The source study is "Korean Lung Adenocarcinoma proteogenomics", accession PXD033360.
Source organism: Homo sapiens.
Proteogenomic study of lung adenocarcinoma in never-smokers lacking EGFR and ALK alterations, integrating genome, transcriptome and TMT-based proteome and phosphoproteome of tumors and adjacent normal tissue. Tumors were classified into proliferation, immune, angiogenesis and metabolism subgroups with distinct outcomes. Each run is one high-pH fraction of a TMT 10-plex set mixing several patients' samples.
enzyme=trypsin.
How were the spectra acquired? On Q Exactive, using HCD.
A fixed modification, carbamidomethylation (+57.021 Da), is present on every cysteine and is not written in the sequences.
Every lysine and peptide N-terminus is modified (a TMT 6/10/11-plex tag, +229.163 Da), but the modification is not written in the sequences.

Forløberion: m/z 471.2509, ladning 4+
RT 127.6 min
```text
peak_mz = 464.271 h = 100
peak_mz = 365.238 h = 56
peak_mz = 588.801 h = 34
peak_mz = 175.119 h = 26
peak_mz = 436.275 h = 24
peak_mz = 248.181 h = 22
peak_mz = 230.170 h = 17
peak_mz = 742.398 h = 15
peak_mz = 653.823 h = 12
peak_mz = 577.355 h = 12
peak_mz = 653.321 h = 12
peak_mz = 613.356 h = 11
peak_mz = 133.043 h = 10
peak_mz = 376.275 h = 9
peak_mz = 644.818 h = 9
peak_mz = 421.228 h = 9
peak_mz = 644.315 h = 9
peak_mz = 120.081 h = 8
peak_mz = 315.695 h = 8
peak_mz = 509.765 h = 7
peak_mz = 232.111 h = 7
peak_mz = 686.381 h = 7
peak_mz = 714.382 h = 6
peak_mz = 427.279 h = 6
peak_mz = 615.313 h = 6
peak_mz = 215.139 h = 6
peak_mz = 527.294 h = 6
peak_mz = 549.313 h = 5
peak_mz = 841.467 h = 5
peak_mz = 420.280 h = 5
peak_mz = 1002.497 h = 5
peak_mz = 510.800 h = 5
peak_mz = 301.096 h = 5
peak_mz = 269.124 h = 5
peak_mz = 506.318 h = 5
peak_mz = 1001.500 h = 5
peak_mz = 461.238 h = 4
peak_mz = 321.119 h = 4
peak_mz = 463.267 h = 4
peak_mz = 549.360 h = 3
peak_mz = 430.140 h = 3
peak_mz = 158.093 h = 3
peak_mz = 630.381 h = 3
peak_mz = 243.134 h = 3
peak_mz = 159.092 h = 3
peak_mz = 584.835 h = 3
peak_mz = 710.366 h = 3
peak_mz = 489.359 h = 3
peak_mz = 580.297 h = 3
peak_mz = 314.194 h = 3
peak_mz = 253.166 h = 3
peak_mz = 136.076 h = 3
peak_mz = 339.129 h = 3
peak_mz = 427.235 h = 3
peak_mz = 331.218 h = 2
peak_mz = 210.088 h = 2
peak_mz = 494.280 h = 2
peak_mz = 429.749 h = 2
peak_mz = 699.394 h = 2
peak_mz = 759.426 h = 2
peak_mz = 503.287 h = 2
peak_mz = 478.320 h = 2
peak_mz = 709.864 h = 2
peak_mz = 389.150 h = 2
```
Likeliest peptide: AYLEGTCVEWLRR
Conf.: high, 99%
Mods: only the fixed ones
Elemental formula: C81[13C]4H133N22[15N]O23S
Calculated mass: 1880.9770 Da
Bonds covered: 9 of 12
Taxon: Homo sapiens
Measured neutral mass: 1880.974 Da
Residues whose order the peaks leave open: A1-Y2, G5-T6, W10-L11
Fragment ions:
464.27  b2
588.80  y9^2
175.12  y1
436.28  a2
230.17  cleaved tag
742.40  y5-NH3
653.82  y10^2 iso1
577.36  b3
653.32  y10^2
613.36  y4-NH3
133.04  Imm-C(cam)
644.82  y10-H2O^2 iso1
644.32  y10-H2O^2
315.70  y4^2
509.77  y7^2
427.28  y3-NH3
215.14  int(LE-CO)
841.47  y6-NH3
1002.50  y7-NH3 iso1
1001.50  y7-NH3
549.36  a3
158.09  y1-NH3
630.38  y4
243.13  int(LE)
159.09  Imm-W
314.19  y2-NH3
136.08  Imm-Y
331.22  y2
429.75  y6^2
759.43  y5
709.86  y11^2
389.15  int(CVE)